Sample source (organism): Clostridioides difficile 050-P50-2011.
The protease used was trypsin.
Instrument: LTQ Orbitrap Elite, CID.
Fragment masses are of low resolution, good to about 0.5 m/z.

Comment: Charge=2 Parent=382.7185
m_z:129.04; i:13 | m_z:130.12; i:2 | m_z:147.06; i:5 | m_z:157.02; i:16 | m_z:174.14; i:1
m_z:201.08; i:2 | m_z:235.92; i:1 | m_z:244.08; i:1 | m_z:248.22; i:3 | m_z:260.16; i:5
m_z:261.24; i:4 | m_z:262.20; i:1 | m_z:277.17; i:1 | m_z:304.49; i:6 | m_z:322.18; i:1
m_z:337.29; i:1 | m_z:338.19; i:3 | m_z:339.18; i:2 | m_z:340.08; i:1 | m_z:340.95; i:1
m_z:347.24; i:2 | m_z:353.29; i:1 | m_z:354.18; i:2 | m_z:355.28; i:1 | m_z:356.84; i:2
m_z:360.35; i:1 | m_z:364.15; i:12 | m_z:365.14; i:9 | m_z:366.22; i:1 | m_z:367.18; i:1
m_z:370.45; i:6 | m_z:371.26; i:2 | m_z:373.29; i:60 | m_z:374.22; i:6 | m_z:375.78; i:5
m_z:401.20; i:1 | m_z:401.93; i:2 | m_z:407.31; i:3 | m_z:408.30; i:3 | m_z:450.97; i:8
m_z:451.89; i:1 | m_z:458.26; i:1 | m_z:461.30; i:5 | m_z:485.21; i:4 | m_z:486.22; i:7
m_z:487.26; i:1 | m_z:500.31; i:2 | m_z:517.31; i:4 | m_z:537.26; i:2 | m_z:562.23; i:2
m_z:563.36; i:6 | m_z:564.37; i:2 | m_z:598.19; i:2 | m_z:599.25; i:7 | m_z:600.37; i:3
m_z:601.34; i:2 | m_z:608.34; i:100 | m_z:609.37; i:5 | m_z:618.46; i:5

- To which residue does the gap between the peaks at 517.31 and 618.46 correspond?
  The separation is 101.15, consistent with threonine (T) at residue mass 101.05.

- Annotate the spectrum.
  147.06 -> y1 | 248.22 -> y2 | 347.24 -> y3 | 461.30 -> y4 | 608.34 -> y5 | 157.02 -> b2 | 517.31 -> b5 | 618.46 -> b6 | 129.04 -> a2 or y1-18 | 373.29 -> parent-18^2 | 609.37 -> y5 isotope

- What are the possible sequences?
  GVFNVTK, 0.99